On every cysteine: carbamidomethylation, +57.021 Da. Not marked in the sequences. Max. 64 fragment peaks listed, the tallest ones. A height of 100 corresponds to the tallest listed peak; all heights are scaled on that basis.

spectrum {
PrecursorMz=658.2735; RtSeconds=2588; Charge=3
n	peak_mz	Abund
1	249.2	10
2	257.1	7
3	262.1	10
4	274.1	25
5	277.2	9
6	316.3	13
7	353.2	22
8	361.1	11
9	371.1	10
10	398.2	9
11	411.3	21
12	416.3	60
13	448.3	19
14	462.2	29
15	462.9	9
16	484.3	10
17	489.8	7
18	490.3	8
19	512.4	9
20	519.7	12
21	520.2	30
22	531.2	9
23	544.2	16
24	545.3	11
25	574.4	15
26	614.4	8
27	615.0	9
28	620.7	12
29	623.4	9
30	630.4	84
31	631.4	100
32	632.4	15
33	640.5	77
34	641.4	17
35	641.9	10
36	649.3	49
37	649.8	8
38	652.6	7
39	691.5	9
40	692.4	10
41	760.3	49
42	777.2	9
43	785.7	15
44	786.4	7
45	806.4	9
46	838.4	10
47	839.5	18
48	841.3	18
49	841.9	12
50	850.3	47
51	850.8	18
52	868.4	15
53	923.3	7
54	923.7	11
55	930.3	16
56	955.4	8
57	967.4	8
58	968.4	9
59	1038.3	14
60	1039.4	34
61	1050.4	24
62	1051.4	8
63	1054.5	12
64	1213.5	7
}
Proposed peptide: LCECKDEDYEGYHVR
Confidence: near certain, 99%
Chemical formula: C82H121N23O30S2 | Calculated monoisotopic mass: 1971.8091 Da | Error: -5.3 ppm | Bonds covered: 10 of 14 | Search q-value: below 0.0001 | Measured neutral mass: 1971.799 Da
What each peak is: 274.1 [b2 or y2], 316.3 [y5²⁺], 411.3 [y3], 462.2 [y7²⁺], 519.7 [y8²⁺], 574.4 [y4], 631.4 [y5], 632.4 [y5 13C], 641.9 [y10²⁺], 652.6 [prec-H2O³⁺], 760.3 [y6], 785.7 [y12²⁺], 806.4 [b6], 841.3 [b13-H2O²⁺ or y13-H2O²⁺], 850.3 [y13²⁺ or b13²⁺], 923.3 [y7], 930.3 [y14²⁺], 1038.3 [y8], 1050.4 [b8], 1051.4 [b8 13C], 1213.5 [b9]

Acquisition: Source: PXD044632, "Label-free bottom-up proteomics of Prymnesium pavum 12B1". Origin (species): Prymnesium parvum. Recorded for this sample: strain: 12B1; material: lyophilized cell pellet; extract: tryptic peptides (urea/SDS lysate). For digestion, trypsin was used. Instrument: Orbitrap Fusion, CID. Fragment m/z values are accurate only to about 0.5.